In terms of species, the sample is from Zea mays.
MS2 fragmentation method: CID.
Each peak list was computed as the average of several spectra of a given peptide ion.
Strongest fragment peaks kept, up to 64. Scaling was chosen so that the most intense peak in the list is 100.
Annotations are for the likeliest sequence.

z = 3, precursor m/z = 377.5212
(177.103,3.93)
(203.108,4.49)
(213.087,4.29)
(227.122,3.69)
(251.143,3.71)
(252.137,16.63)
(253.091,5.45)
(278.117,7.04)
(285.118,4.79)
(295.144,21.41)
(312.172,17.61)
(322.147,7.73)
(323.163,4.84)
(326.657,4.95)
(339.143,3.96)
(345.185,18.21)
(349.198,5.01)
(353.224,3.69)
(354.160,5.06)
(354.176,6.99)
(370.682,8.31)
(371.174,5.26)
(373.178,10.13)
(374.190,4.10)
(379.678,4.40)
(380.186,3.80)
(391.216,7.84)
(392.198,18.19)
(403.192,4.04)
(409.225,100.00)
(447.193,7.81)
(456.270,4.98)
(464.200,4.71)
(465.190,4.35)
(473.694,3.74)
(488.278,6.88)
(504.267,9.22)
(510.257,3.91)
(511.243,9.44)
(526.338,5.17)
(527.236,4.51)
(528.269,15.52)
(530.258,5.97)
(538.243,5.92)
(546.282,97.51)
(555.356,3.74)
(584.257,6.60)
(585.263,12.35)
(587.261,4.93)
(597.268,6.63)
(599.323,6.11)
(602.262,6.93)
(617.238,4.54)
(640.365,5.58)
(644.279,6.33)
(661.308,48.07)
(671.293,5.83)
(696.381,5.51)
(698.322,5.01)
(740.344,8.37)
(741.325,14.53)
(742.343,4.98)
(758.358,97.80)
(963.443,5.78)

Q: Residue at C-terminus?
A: That is arginine (R).

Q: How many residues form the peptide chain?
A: 10 amino acid residues.

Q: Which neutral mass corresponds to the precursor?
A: The neutral mass is 1129.542 Da, from (m/z − 1.00728) × 3.

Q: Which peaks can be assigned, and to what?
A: [(312.17, "y2"), (409.23, "y3"), (546.28, "y4"), (661.31, "y5"), (758.36, "y6"), (379.68, "y6²⁺"), (373.18, "b4"), (585.26, "b6"), (295.14, "y2-NH3"), (391.22, "y3-H2O"), (392.20, "y3-NH3"), (528.27, "y4-H2O"), (644.28, "y5-NH3"), (322.15, "y5-H2O²⁺"), (740.34, "y6-H2O"), (741.33, "y6-NH3"), (370.68, "y6-H2O²⁺"), (371.17, "y6-NH3²⁺"), (345.19, "a4"), (213.09, "internal PD"), (253.09, "internal DH"), (447.19, "internal PDHP"), (584.26, "internal PDHPH"), (380.19, "y6²⁺+i")]

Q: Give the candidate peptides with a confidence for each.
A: PAGFPDHPHR, probability 0.99